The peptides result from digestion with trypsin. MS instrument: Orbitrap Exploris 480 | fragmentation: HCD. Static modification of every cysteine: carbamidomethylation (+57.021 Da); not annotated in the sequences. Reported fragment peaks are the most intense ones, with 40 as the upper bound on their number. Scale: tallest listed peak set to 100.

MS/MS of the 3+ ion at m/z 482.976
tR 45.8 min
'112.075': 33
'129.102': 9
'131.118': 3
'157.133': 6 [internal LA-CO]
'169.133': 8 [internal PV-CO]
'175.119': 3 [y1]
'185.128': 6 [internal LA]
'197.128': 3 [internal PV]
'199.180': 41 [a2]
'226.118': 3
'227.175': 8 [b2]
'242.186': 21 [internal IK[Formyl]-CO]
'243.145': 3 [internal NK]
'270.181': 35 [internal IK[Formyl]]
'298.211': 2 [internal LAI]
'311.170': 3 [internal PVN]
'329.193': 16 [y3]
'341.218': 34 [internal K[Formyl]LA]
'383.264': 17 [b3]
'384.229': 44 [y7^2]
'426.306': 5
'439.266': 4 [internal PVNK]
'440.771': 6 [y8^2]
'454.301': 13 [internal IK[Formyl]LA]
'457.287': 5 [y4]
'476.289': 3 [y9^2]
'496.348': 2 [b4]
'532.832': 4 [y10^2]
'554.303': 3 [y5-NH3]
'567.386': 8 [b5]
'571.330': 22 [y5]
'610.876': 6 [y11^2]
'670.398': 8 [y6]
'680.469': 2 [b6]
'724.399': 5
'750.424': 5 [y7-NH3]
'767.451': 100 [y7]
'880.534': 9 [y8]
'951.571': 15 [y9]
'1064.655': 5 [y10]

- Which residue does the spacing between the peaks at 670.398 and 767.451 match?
  A gap of 97.053 fits proline (P), residue mass 97.053.

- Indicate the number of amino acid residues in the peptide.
  Number of residues: 13.

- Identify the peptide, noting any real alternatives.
  * IIK[Formyl]LAIPVNKPGR, 90%

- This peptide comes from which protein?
  Beta-conglycinin beta subunit 1 (CG-4, P25974, Glycine max), residues 145 to 157; number of other genes with the same peptide: 4.

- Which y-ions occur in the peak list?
  y1, y3, y4, y5, y6, y7, y8, y9, y10 and y11.

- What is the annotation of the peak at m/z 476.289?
  Ion: y9^2. m/z: 476.289. Corresponds to the last 9 residues (AIPVNKPGR), charge 2+.

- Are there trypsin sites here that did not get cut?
  None present.